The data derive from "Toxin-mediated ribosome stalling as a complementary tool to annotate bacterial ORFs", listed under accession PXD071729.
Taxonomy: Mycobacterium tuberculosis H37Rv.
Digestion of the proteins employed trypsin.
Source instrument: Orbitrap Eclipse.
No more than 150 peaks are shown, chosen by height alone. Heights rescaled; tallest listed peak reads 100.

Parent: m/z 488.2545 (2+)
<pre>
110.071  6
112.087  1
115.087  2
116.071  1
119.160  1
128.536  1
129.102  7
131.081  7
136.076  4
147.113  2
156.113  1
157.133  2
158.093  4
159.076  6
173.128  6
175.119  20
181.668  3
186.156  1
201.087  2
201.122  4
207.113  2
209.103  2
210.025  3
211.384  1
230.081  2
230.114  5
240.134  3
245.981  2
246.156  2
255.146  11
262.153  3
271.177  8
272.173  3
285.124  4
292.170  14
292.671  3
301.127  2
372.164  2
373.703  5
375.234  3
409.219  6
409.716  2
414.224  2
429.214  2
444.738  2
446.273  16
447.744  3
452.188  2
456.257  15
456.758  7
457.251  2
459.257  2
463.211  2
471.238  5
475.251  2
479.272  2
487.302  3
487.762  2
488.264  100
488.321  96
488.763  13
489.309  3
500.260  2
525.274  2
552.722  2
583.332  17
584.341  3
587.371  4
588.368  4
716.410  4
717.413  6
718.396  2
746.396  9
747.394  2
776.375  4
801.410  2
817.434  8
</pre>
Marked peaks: 175.119 is y1+ +R, 262.153 is y2+ +S, 375.234 is y3+ +L, 446.273 is y4+ +A, 583.332 is y5+ +H, 292.170 is y5++, 746.396 is y6+ +Y, 373.703 is y6++, 817.434 is y7+ +A, 409.219 is y7++, 444.738 is y8++ +A, 159.076 is b2+ +SA, 230.114 is b3+ +A, 158.093 is y1-NH3+, 131.081 is a2+, 173.128 is LS-CO internal, 201.122 is LS internal, 209.103 is HA internal, 301.127 is YH internal, 372.164 is AYH internal, 110.071 is imm H, 112.087 is imm R-NH3, 136.076 is imm Y, 292.671 is y5++ isotope, 584.341 is y5+ isotope, 747.394 is y6+ isotope
Proposed sequence: SAAYHALSR (prob. 99%)
Modified residues: none
Chemical formula: C42H66N14O13
Precursor error: +1.1 ppm
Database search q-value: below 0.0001
From protein: Conserved protein (Rv2042c, O53486)
Protein positions: 189-197
Observed mass: 974.494 Da
Order not fixed by the main ion series: none